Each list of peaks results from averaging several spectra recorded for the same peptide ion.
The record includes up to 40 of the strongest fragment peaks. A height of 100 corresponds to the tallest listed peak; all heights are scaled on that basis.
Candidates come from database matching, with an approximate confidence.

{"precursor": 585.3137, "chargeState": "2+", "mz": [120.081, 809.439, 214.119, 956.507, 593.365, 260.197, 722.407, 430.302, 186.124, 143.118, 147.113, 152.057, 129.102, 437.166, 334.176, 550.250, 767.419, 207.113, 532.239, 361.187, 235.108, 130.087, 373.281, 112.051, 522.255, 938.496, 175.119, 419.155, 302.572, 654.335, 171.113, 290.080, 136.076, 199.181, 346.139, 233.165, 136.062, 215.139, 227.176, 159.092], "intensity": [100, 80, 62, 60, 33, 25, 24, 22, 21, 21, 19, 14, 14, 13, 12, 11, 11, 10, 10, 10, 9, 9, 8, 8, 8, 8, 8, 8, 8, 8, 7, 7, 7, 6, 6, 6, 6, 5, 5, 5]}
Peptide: [Carbamyl]-GIFSEYGLLK [0.99]
Cleavages seen: 8 of 9
Protein's organism: Escherichia coli
Order not fixed by the main ion series: G1-I2
Ions assigned: y1 at 147.113; y2 at 260.197; y3 at 373.281; y4 at 430.302; y5 at 593.365; y6 at 722.407; y7 at 809.439; y8 at 956.507; b2 at 214.119; b3 at 361.187; y1-H2O at 129.102; y1-NH3 at 130.087; y8-H2O at 938.496; a2 at 186.124; internal GL-CO at 143.118; internal GL at 171.113; internal LL-CO at 199.181; internal FS-CO at 207.113; internal LL at 227.176; internal FS at 235.108; internal YGL at 334.176; internal SEYG at 437.166; F immonium at 120.081; Y immonium at 136.076

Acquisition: Material from Escherichia coli was analysed. Precursors were fragmented using HCD.